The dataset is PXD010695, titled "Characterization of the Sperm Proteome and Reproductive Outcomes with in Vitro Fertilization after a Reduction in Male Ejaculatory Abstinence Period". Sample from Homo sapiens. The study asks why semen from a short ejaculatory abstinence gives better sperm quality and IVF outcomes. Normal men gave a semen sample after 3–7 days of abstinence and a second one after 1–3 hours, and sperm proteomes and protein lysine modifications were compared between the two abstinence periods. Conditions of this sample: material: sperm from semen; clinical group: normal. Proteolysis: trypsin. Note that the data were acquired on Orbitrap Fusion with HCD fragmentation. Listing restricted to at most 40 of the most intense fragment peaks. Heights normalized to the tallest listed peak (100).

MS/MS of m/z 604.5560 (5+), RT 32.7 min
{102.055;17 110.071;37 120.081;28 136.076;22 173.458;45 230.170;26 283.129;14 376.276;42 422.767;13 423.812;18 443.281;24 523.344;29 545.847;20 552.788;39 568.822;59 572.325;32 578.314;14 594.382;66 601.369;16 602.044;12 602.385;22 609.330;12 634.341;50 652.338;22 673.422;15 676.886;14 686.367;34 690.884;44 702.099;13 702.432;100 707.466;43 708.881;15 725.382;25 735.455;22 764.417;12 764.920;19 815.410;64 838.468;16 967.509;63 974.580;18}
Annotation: 376.276 (y1 +K[+229.1629]); 423.812 (y3 2+ +LK[+229.1629]); 545.847 (y5 2+ +ED); 602.385 (y6 2+ +L); 602.044 (y9 3+ +K[+229.1629]DQ); 673.422 (y11 3+ +TL); 702.432 (y12 3+ +S); 735.455 (y13 3+ +V); 443.281 (b2 +[+229.1629]-NV); 572.325 (b3 +E); 686.367 (b4 +N); 815.410 (b5 +E); 102.055 (immonium E); 230.170 (whole tag)
First choice: [+229.1629]-NVENEVSTLK[+229.1629]DQLEDLK[+229.1629]K[+229.1629]
ID confidence: almost certain
Molecular formula: C121[13C]16H232N28[15N]4O42; Calculated mass: 3017.7420 Da; Error: +0.5 ppm; From protein: Rho-associated protein kinase 1 (ROCK1, Q13464); Protein positions: 511-528; Organism: Homo sapiens; Observed mass: 3017.744 Da; Residues the ladder does not order: N1-V2, T8-L9, K10-Q12, E14-D15, L16-K17